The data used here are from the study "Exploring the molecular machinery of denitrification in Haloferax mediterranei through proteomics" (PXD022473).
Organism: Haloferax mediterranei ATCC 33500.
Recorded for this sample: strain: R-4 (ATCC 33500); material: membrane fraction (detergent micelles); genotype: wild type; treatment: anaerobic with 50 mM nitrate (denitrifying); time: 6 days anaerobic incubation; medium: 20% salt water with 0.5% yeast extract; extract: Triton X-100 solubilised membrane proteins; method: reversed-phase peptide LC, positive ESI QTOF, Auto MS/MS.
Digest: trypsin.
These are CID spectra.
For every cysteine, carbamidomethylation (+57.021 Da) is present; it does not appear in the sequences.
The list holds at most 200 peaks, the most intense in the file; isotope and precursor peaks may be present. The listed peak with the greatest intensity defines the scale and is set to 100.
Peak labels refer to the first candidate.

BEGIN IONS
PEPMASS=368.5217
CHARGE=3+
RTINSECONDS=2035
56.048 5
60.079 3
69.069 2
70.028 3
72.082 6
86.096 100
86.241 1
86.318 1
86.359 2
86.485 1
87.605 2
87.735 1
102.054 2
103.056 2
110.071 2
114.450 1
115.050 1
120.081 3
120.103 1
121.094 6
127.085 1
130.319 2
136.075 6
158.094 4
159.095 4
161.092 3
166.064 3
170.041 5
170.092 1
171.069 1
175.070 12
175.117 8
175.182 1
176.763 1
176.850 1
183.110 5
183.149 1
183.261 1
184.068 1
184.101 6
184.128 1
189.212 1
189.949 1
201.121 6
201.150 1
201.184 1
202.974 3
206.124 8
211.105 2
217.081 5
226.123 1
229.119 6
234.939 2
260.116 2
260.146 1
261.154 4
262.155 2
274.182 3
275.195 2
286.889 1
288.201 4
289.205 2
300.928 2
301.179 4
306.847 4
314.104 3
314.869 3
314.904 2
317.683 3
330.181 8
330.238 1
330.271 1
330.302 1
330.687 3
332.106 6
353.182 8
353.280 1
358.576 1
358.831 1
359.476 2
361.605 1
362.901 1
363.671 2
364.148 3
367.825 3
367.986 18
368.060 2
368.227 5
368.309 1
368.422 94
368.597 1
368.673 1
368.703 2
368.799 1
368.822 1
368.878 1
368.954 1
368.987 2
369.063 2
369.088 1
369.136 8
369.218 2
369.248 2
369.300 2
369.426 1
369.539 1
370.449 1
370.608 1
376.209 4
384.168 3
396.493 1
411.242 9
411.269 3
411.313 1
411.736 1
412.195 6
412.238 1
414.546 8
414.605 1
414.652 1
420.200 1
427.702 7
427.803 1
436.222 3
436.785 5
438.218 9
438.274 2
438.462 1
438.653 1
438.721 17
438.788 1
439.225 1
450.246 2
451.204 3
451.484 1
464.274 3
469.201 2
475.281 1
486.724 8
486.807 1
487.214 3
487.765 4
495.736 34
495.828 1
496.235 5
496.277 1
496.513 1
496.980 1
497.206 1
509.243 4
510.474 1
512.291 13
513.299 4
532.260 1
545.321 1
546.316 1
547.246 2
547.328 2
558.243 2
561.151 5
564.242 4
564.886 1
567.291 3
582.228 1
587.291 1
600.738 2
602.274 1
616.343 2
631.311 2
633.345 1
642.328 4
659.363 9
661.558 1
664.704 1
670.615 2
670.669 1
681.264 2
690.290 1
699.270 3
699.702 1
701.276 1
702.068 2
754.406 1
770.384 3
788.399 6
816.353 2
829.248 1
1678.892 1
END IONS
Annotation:
y1+ 175.117
y2+ 274.182
y3+ 411.242
y3++ 206.124
y4+ 512.291
y5+ 659.363
y5++ 330.181
y6+ 788.399
y7++ 438.218
y8++ 495.736
b2+ 229.119
y1-NH3+ 158.094
y5-NH3+ 642.328
y6-H2O+ 770.384
y8-H2O++ 486.724
y8-NH3++ 487.214
b2-H2O+ 211.105
a2+ 201.121
internal SE 217.081
internal DSE 332.106
internal SEF 364.148
immonium V 72.082
immonium L/I 86.096
immonium E 102.054
immonium H 110.071
immonium F 120.081
y8++ 13C 496.235
y4+ 13C 513.299
Best candidate: LDSEFTHVR, probability 0.99
Bonds covered: 8 of 8; From protein: Uncharacterized protein (HFX_2239, I3R6R7); Location: 64-72